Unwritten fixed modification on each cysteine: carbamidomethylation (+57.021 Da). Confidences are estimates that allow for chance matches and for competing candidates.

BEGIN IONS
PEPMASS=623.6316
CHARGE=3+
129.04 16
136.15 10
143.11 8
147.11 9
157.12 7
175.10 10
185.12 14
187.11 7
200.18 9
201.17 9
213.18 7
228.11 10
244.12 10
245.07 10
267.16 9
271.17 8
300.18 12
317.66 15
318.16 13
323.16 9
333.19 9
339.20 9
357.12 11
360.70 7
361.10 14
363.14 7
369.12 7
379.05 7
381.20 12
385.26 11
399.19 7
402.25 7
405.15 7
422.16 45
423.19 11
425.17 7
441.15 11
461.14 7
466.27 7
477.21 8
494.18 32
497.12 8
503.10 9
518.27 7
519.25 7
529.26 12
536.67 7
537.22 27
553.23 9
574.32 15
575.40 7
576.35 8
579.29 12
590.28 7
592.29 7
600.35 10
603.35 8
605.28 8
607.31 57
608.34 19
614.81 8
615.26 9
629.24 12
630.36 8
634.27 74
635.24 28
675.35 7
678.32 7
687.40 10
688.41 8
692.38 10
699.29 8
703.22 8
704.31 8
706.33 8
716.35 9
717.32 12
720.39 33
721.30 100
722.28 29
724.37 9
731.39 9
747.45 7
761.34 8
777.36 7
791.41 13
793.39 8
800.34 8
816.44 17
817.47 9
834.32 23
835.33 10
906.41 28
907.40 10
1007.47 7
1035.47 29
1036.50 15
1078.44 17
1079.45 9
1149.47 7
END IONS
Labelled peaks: 157.12 = y1-H2O+, 175.10 = y1+, 267.16 = b2+, 317.66 = y5++, 360.70 = b6++, 363.14 = b3-H2O+, 381.20 = b3+, 405.15 = y3-NH3+, 422.16 = y3+, 423.19 = y3+ M+1, 466.27 = a4+, 477.21 = b4-NH3+, 494.18 = b4+, 518.27 = b9++, 537.22 = y4+, 579.29 = a5+, 590.28 = b5-NH3+, 607.31 = b5+, 608.34 = b5+ M+1, 634.27 = y5+, 635.24 = y5+ M+1, 692.38 = a6+, 703.22 = y6-H2O+, 720.39 = b6+, 721.30 = y6+, 722.28 = y6+ M+1, 724.37 = b13++, 791.41 = b7+, 834.32 = y7+, 835.33 = y7+ M+1, 906.41 = b8+, 907.40 = b8+ M+1, 1035.47 = b9+, 1036.50 = b9+ M+1, 1078.44 = y9+, 1079.45 = y9+ M+1, 1149.47 = y10+
Sequences that fit:
  HENLILADEISPDSCR	0.99
Modifications: only the fixed ones; Precursor mass error: -0.2 ppm; Bond coverage: 13 of 15; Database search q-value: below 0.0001; Protein: Phosphoribosylaminoimidazole-succinocarboxamide synthase (purC, Q10VV0); Protein positions: 185-200; Observed mass: 1867.873 Da

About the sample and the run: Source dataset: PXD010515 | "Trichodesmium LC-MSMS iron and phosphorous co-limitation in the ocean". Species of origin: Trichodesmium erythraeum IMS101. Experimental condition: strain: IMS101. Enzyme used for proteolysis: trypsin. Acquisition was done on Orbitrap Fusion. Low-resolution MS/MS; allow 0.5 m/z on fragment masses.